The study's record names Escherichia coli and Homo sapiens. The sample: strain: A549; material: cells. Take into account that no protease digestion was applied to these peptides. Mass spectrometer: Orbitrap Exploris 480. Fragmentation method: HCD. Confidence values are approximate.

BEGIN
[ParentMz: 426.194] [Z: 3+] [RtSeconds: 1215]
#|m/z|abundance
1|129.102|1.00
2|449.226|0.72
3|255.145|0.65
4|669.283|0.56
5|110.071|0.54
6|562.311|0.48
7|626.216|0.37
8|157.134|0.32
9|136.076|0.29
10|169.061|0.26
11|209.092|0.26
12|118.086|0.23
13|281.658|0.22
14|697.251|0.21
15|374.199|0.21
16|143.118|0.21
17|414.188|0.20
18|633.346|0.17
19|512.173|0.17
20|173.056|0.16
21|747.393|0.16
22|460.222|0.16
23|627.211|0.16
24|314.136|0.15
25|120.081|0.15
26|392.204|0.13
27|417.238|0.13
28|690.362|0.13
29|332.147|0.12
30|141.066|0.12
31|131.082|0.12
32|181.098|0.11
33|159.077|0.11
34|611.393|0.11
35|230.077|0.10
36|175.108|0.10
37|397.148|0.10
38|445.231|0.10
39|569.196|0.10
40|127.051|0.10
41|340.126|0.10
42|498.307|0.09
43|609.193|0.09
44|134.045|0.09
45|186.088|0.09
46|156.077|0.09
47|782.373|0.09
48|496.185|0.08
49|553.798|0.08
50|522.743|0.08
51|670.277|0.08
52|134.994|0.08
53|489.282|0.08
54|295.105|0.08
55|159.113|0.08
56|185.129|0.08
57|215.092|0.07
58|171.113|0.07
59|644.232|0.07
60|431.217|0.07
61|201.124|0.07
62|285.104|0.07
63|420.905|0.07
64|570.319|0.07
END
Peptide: QGGDGDGGALGHHV, probability 99%
Mods: none | Share of listed intensity explained: 56% | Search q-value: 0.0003 | Organism: Homo sapiens | Precursor neutral mass: 1275.560 Da | Order not shown by the fragments: Q1-G2, G3-D4, G5-D6
Assignments: 110.071: imm. H, 118.086: y1, 143.118: internal LG-CO, 157.134: internal AL-CO, 169.061: b2-NH3, 171.113: internal LG, 173.056: internal GD, 185.129: internal AL, 186.088: b2, 230.077: internal GGD, 255.145: y2, 281.658: y5^2+, 332.147: internal GHH, 340.126: b4-H2O, 374.199: y8^2+, 392.204: y3, 397.148: b5-H2O, 431.217: y4-H2O, 445.231: internal LGHH, 449.226: y4, 460.222: y10^2+, 512.173: b6-H2O, 562.311: y5, 569.196: b7-H2O, 626.216: b8-H2O, 633.346: y6, 644.232: b8, 690.362: y7, 697.251: b9-H2O, 747.393: y8